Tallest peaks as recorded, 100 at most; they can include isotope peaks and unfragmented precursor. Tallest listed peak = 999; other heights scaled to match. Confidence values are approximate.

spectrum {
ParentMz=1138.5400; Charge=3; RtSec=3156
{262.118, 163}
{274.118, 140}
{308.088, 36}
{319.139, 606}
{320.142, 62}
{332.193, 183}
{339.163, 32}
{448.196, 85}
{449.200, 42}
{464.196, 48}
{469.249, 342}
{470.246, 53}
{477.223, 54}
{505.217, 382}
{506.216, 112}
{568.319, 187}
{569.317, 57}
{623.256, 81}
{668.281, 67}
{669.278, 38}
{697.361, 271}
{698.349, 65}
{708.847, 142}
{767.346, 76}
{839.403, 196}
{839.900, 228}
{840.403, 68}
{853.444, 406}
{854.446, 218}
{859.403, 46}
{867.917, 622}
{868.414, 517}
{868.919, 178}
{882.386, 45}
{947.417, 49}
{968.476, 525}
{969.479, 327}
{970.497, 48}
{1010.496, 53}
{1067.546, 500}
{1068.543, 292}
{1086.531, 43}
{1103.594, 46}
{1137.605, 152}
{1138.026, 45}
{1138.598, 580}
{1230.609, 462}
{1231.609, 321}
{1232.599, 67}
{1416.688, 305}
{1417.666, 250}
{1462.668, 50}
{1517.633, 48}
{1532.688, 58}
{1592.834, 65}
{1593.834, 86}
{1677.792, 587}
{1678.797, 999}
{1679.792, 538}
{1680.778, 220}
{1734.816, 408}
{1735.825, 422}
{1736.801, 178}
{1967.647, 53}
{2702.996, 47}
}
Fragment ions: 332.193 y3 | 469.249 y4 | 568.319 y5 | 697.361 y6 | 853.444 y8 | 968.476 y9 | 1067.546 y10 | 1230.609 y11 | 1416.688 y12 | 708.847 y12++ | 1677.792 y14 | 839.403 y14++ | 1532.688 b26-H2O++ | 262.118 int. FN | 448.196 int. FNW | 449.200 int. FNW isotope | 569.317 y5 isotope | 839.900 y14++ isotope | 840.403 y14++ 2nd isotope | 854.446 y8 isotope | 969.479 y9 isotope | 1068.543 y10 isotope | 1231.609 y11 isotope | 1678.797 y14 isotope | 1679.792 y14 2nd isotope
Suggested sequence: (+42.01)-TC(+57.02)VVVDVSHEDPEVQFNWYVDGVEVHNAK
Est. probability: 0.90
Alternative assignments: -
Molecular formula: C151H221N39O50S
Error: +9.1 ppm
Share of listed intensity explained: 55%
Bonds covered: 10 of 28
Protein match: Immunoglobulin heavy constant gamma 2 (IGHG2, P01859)
Organism: Homo sapiens
Residues whose order the peaks leave open: T1-Q15, F16-N17, G22-V23, N27-K29

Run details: Sample: Homo sapiens. The sample: material: serum antibodies; extract: desmoglein affinity column unbound fraction; method: LC-MS/MS, Q Exactive Plus. Fragmentation technique: HCD.